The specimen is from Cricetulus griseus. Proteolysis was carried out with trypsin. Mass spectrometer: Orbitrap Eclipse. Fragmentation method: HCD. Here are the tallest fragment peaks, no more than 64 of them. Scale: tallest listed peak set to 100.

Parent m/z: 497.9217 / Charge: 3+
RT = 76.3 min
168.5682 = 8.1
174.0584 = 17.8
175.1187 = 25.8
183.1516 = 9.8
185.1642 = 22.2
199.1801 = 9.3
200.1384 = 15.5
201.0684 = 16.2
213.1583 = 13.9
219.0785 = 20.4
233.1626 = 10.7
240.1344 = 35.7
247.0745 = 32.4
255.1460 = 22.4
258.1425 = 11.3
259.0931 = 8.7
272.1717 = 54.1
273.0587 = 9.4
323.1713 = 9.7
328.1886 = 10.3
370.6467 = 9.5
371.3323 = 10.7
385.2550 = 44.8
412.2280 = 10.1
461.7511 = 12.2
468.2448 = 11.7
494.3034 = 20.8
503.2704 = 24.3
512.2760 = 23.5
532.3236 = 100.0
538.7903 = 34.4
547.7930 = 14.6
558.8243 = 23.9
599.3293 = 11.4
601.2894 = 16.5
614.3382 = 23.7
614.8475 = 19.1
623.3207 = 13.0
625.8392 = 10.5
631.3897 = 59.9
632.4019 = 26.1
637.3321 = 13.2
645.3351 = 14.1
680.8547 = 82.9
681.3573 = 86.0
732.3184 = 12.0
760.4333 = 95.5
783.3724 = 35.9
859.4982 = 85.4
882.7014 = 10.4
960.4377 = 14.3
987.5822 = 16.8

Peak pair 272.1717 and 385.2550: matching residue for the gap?
Subtraction gives 113.0833, which matches the residue mass of leucine or isoleucine (L/I) (113.0841).

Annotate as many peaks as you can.
175.1187 = y1 | 272.1717 = y2 | 385.2550 = y3 | 532.3236 = y4 | 631.3897 = y5 | 760.4333 = y6 | 859.4982 = y7 | 494.3034 = y8²⁺ | 558.8243 = y9²⁺ | 680.8547 = y11²⁺ | 247.0745 = b2 | 732.3184 = b6 | 960.4377 = b8 | 255.1460 = y2-NH3 | 614.3382 = y10-H2O²⁺ | 219.0785 = a2 | 240.1344 = int(EK-H2O) | 258.1425 = int(EK) | 259.0931 = int(EE) | 328.1886 = int(VEV) | 681.3573 = y11²⁺ isotope

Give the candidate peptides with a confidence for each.
1. MDEEKVEVFLPR 0.99

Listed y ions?
y1, y2, y3, y4, y5, y6, y7, y8, y9 and y11.

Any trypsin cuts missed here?
1, located after K5.

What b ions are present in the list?
b2, b6 and b8.